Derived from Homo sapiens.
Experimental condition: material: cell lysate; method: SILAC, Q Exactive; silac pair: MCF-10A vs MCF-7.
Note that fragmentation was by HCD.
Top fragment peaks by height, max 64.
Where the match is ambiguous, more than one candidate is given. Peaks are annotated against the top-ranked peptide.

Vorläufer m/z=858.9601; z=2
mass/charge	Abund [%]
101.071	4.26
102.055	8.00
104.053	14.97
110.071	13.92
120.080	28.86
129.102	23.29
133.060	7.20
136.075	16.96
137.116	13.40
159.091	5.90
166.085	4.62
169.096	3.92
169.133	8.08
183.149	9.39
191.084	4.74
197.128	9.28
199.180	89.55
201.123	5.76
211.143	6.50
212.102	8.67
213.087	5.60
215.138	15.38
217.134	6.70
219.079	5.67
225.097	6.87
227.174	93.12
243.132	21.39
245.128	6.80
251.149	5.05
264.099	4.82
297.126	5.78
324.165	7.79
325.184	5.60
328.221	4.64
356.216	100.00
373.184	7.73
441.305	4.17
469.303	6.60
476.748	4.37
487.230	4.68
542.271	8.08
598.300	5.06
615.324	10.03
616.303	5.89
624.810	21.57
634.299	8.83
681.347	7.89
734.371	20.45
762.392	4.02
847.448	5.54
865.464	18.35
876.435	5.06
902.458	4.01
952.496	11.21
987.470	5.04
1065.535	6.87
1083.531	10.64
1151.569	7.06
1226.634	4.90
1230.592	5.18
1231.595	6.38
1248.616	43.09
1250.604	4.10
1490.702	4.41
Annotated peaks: 166.085 is y1 +F, 297.126 is y2 +M, 634.299 is y5 +HLS, 762.392 is y6 +K, 876.435 is y7 +N, 1151.569 is y9 +FQ, 1248.616 is y10 +P, 624.810 is y10++, 681.347 is y11++ +L, 227.174 is b2 +II, 356.216 is b3 +E, 469.303 is b4 +L, 987.470 is y8-NH3, 1230.592 is y10-H2O, 1231.595 is y10-NH3, 199.180 is a2, 328.221 is a3, 441.305 is a4, 183.149 is int LP-CO, 191.084 is int SM-CO, 201.123 is int LS, 211.143 is int LP, 215.138 is int IE-CO, 217.134 is int PF-CO, 219.079 is int SM, 243.132 is int IE, 245.128 is int PF, 251.149 is int HL, 373.184 is int PFQ, 487.230 is int PFQN, 615.324 is int PFQNK, 101.071 is imm(Q), 102.055 is imm(E), 104.053 is imm(M), 110.071 is imm(H), 120.080 is imm(F)
Interpretation: IIELPFQNKHLSMF, 99%
Mods: none; Formula: C81H125N19O20S; Mass error: -0.7 ppm; Source protein: Serpin B5 (SERPINB5, P36952); Residues: 216-229; Protein's organism: Homo sapiens; Measured neutral mass: 1715.906 Da; Order not fixed by the main ion series: F6-Q7, H10-S12